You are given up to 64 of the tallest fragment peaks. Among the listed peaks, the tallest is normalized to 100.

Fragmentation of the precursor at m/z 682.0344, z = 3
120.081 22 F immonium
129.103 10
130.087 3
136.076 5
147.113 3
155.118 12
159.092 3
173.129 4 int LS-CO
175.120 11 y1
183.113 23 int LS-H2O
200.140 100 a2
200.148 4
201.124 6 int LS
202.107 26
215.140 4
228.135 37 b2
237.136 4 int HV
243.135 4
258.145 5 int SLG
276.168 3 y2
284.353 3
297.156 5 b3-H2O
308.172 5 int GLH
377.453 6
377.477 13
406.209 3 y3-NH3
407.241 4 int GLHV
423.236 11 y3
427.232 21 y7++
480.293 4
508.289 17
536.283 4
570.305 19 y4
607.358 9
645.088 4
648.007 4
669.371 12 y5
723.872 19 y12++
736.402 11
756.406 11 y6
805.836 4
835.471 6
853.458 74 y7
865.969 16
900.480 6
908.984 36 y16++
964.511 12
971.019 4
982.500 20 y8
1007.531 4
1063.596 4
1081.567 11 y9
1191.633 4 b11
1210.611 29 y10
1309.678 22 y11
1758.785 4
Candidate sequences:
1) NLSLGLHVEVEPSVFFTR (very strong)
Modifications: none
Molecular formula: C94H146N24O27
Calculated mass: 2043.0789 Da
Mass error: +1.2 ppm
Explained intensity: 71%
Protein: Trafficking protein particle complex subunit 9 (TRAPPC9, Q96Q05)
Protein positions: 875-892
Organism: Homo sapiens
Neutral mass: 2043.081 Da
Stretches of unproven order: N1-L2, S3-L6

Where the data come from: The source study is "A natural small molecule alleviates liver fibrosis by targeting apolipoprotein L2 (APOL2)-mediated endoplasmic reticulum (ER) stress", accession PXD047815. Species: Homo sapiens. The sample: strain: LX-2; material: cell lysate; treatment: TGF-β1. Enzyme: trypsin. The measurements used Q Exactive as the mass spectrometer and HCD for fragmentation.